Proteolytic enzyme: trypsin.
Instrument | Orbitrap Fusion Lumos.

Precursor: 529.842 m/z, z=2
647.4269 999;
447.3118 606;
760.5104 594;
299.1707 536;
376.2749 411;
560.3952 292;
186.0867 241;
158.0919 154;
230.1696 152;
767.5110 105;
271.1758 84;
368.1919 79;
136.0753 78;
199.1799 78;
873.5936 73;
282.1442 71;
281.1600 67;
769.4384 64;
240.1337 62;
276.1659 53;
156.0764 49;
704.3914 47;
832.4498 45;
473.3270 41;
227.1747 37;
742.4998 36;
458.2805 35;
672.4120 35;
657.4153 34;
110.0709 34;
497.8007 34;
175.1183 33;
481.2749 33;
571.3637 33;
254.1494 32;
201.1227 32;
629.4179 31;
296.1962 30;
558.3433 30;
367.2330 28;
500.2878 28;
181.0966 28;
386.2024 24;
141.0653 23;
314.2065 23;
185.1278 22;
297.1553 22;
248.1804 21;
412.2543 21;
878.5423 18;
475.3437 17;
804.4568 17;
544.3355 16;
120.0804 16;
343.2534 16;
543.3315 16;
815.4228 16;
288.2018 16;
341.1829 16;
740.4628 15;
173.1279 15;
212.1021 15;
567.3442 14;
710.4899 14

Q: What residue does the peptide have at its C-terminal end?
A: Lysine [K].

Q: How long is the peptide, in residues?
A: 8 amino acid residues.

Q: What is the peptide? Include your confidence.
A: NALLSLAK(tmt)
Match confidence: confident
Runners-up: none in contention

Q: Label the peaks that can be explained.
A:
mz,ion
647.4269,y(4)
447.3118,y(2)
760.5104,y(5)
299.1707,b(3)
376.2749,y(1)
560.3952,y(3)
186.0867,b(2)
158.0919,a(2)
230.1696,whole tag
271.1758,a(3)
199.1799,int LL-CO
873.5936,y(6)
282.1442,b(3)-NH3
281.1600,b(3)-H2O
227.1747,int LL
742.4998,y(5)-H2O
481.2749,b(5)-H2O
201.1227,int LS
629.4179,y(4)-H2O
296.1962,int LLS-H2O
314.2065,int LLS
185.1278,int AL
412.2543,b(4)
173.1279,int LS-CO

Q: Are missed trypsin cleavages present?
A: Zero missed sites.